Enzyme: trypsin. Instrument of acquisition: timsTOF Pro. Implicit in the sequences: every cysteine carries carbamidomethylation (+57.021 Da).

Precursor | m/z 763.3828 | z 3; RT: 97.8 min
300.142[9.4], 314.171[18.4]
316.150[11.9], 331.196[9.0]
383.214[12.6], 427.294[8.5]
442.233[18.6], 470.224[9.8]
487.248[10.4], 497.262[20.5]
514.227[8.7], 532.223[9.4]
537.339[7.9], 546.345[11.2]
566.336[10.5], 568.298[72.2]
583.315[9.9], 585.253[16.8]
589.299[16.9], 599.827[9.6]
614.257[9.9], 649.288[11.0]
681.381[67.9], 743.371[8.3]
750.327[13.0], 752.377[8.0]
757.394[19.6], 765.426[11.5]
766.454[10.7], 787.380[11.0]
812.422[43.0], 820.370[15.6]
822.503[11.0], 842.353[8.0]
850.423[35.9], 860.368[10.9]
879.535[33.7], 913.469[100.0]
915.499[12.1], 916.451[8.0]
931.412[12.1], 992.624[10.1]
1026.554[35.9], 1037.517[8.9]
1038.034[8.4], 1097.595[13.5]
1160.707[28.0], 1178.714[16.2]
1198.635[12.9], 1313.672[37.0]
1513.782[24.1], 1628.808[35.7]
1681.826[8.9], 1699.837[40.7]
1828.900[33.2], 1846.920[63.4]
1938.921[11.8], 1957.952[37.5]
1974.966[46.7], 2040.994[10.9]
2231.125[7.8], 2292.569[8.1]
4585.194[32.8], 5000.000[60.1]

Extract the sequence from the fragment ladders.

With a charge of 3+, the precursor at m/z 763.3828 amounts to 2287.127 Da as a neutral molecule.

y ladder from the C-terminus, baseline water + proton = 19.018:
y(n) 383.214: +364.196 = an open gap
y(n) 497.262: +114.048 = N
y(n) 568.298: +71.036 = A
y(n) 681.381: +113.083 = L/I
y(n) 812.422: +131.041 = M
y(n) 913.469: +101.047 = T
y(n) 1026.554: +113.085 = L/I
y(n) 1097.595: +71.041 = A
y(n) 1198.635: +101.040 = T
y(n) 1313.672: +115.037 = D
y(n) 1513.782: +200.110 = possibly L/I + S, or T + V
y(n) 1628.808: +115.026 = D
y(n) 1699.837: +71.029 = A
y(n) 1846.920: +147.083 = F
y(n) 1974.966: +128.046 = Q
Subtracting the last y ion from MH+: 313.17 = an open gap

b series, N-terminal end first, starting from the mass of a proton (1.007):
b(n) 314.171: +313.164 = an open gap
b(n) 442.233: +128.062 = Q
b(n) 589.299: +147.066 = F

Result: [313.164]QFAD[200.110]DTALTMLAN[364.196], incomplete where a mass is shown. Any L could be I.

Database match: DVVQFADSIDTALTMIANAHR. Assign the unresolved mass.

313.164 = DVV (calculated 313.164)
200.110 = SI (calculated 200.116)
364.196 = AHR (calculated 364.197)
Total: 2287.127 Da calculated, 2287.127 Da from the precursor.

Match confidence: secure, 99%
Interpreted peaks: 913.469 y8; 568.298 y5; 681.381 y6; 1846.920 y17; 1974.966 y18; 812.422 y7; 1699.837 y16; 1957.952 y18-NH3; 1313.672 y12; 850.423 y16++; 1026.554 y9; 1628.808 y15; 1828.900 y17-H2O; 1513.782 y14; 497.262 y4; 757.394 y14++; 442.233 b4; 314.171 b3; 589.299 b5; 1097.595 y10; 1198.635 y11; 383.214 y3; 316.150 int DSI; 599.827 y11++; 1037.517 y19++; 1681.826 y16-H2O